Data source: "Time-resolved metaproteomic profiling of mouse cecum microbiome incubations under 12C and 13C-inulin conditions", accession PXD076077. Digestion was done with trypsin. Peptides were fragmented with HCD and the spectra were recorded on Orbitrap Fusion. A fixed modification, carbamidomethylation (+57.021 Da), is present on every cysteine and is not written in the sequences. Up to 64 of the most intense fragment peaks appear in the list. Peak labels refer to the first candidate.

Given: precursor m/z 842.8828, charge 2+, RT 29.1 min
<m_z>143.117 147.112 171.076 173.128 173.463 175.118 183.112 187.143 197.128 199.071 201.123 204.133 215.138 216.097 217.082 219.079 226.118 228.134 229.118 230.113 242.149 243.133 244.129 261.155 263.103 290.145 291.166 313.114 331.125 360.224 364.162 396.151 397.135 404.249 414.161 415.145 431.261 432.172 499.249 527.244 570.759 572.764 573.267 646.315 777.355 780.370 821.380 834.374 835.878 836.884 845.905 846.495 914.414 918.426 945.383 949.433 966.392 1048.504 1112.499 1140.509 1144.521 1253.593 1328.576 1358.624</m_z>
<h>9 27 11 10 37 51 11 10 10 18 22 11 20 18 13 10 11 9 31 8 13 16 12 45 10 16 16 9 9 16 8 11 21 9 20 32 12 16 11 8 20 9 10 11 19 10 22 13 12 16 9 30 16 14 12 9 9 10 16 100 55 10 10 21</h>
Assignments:
m/z 175.118: y1 +R
m/z 290.145: y2 +D
m/z 646.315: y5 +NLE
m/z 777.355: y6 +M
m/z 914.414: y7 +H
m/z 1140.509: y9 +PE
m/z 570.759: y9(2+)
m/z 1253.593: y10 +L
m/z 216.097: b2 +QS
m/z 331.125: b3 +D
m/z 432.172: b4 +T
m/z 199.071: b2-17
m/z 313.114: b3-18
m/z 414.161: b4-18
m/z 415.145: b4-17
m/z 527.244: b5-18
m/z 834.374: precursor-17(2+)
m/z 364.162: PEH internal
Possible identities:
1. QSDTLPEHMNLEDR, probability 0.99
Modified residues: none
Chemical formula: C68H109N21O27S
Explained intensity: 35%
Measured neutral mass: 1683.751 Da
Order not fixed by the main ion series: Q1-S2, P6-E7, N10-E12